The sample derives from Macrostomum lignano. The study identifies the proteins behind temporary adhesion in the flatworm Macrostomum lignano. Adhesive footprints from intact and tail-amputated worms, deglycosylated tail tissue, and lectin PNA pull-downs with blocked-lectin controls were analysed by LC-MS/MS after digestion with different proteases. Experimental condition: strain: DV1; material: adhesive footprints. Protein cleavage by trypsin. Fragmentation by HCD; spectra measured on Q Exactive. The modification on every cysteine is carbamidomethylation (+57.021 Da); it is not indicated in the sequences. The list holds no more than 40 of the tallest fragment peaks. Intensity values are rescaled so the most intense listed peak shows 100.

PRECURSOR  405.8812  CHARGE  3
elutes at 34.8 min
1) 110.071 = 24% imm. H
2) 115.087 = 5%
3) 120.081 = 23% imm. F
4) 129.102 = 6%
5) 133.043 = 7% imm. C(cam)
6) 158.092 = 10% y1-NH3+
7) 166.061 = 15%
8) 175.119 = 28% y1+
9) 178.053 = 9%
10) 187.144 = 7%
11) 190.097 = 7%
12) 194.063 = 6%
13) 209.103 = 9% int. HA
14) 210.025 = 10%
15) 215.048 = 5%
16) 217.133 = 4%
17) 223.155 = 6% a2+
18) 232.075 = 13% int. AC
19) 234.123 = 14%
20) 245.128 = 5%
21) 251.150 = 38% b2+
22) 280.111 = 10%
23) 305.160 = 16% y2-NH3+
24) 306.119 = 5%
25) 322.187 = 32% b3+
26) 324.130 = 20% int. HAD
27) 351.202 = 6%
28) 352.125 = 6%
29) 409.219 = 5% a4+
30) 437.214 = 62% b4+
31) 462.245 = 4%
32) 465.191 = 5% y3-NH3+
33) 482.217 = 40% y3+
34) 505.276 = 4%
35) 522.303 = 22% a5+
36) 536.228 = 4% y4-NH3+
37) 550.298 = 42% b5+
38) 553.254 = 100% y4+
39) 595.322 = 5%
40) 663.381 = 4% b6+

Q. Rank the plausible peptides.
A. IHADLIACFR
Reliability: very strong, 99%